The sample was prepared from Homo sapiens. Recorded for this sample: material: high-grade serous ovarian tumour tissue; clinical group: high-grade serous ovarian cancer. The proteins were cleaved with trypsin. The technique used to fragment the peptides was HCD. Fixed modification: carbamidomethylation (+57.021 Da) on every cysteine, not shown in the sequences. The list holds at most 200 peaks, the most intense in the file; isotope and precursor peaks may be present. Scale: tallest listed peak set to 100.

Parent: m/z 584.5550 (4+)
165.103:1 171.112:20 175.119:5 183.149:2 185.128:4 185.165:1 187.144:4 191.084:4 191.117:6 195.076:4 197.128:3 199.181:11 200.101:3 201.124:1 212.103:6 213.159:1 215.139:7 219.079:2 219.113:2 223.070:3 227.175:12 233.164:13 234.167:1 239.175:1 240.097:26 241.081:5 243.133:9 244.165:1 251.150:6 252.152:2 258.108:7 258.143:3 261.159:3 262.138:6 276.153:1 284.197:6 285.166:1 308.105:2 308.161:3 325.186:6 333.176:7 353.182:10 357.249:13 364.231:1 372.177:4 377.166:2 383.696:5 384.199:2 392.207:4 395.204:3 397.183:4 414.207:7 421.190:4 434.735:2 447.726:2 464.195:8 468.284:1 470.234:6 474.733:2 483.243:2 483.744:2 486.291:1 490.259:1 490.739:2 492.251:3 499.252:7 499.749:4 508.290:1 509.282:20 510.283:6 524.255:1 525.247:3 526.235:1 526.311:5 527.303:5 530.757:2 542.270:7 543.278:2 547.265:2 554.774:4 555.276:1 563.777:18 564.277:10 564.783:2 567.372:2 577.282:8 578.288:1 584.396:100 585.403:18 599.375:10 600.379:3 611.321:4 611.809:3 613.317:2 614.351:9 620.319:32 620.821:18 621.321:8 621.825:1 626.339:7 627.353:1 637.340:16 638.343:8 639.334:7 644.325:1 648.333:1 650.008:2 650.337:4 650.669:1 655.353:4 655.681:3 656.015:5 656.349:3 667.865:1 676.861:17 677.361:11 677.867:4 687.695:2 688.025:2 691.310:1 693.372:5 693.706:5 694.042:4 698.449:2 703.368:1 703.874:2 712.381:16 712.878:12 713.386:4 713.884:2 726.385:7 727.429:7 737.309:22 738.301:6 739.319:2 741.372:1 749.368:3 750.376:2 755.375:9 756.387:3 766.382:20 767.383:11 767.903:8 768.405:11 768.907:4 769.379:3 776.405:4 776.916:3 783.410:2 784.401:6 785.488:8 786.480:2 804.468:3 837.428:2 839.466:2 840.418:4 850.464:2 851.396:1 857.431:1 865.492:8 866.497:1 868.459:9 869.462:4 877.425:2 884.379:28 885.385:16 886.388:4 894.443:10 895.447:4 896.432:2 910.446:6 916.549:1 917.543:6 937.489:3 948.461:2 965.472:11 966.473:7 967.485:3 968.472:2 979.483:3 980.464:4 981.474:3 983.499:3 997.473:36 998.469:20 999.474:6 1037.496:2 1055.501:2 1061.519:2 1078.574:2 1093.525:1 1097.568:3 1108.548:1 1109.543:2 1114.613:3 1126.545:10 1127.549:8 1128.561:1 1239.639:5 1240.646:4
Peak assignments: 276.153 y2 +EK, 333.176 y3 +G, 470.234 y4 +H, 626.339 y5 +R, 755.375 y6 +E, 868.459 y7 +I, 434.735 y7 2+, 499.252 y8 2+ +E, 1126.545 y9 +E, 563.777 y9 2+, 1239.639 y10 +L, 620.319 y10 2+, 676.861 y11 2+ +L, 712.381 y12 2+ +A, 776.405 y13 2+ +Q, 693.372 y17 3+, 258.108 b2 +EQ, 527.303 b4 +LR, 655.353 b5 +Q, 784.401 b6 +E, 983.499 b8 +QA, 492.251 b8 2+, 258.143 y2-H2O, 850.464 y7-H2O, 979.483 y8-H2O, 980.464 y8-NH3, 490.259 y8-H2O 2+, 490.739 y8-NH3 2+, 1108.548 y9-H2O, 554.774 y9-H2O 2+, 611.321 y10-H2O 2+, 611.809 y10-NH3 2+, 667.865 y11-H2O 2+, 703.368 y12-H2O 2+, 703.874 y12-NH3 2+, 767.903 y13-NH3 2+, 896.432 y15-NH3 2+, 240.097 b2-H2O, 241.081 b2-NH3, 353.182 b3-H2O, 509.282 b4-H2O, 637.340 b5-H2O, 766.382 b6-H2O, 383.696 b6-H2O 2+, 894.443 b7-H2O, 447.726 b7-H2O 2+, 965.472 b8-H2O, 483.243 b8-H2O 2+, 1078.574 b9-H2O, 627.353 a5, 185.128 internal-AL, 199.181 internal-LL-CO, 200.101 internal-QA, 215.139 internal-LE-CO, 227.175 internal-LL, 243.133 internal-LE, 285.166 internal-RQ, 372.177 internal-LEE, 414.207 internal-RQE, 526.311 internal-QLRQ, 542.270 internal-RQEQ, 384.199 b6-H2O 2+ 13C, 483.744 b8-H2O 2+ 13C, 510.283 b4-H2O 13C, 543.278 internal-RQEQ 13C, 555.276 y9-H2O 2+ 13C, 564.277 y9 2+ 13C, 564.783 y9 2+ 13C2, 620.821 y10 2+ 13C, 621.321 y10 2+ 13C2, 621.825 y10 2+ 13C3, 638.343 b5-H2O 13C, 677.361 y11 2+ 13C, 677.867 y11 2+ 13C2, 693.706 y17 3+ 13C, 694.042 y17 3+ 13C2, 712.878 y12 2+ 13C, 713.386 y12 2+ 13C2, 713.884 y12 2+ 13C3, 767.383 b6-H2O 13C, 768.405 y13-NH3 2+ 13C, 768.907 y13-NH3 2+ 13C2, 869.462 y7 13C, 895.447 b7-H2O 13C, 966.473 b8-H2O 13C, 967.485 b8-H2O 13C2, 981.474 y8-NH3 13C, 1127.549 y9 13C, 1128.561 y9 13C2, 1240.646 y10 13C
Match: EQLRQEQALLEEIERHGEK, probability 99%
Modified residues: none
Formula: C98H163N31O35
Theoretical neutral mass: 2334.1928 Da
Protein: Plectin (PLEC, Q15149)
Position in protein: 1383-1401
Measured neutral mass: 2334.191 Da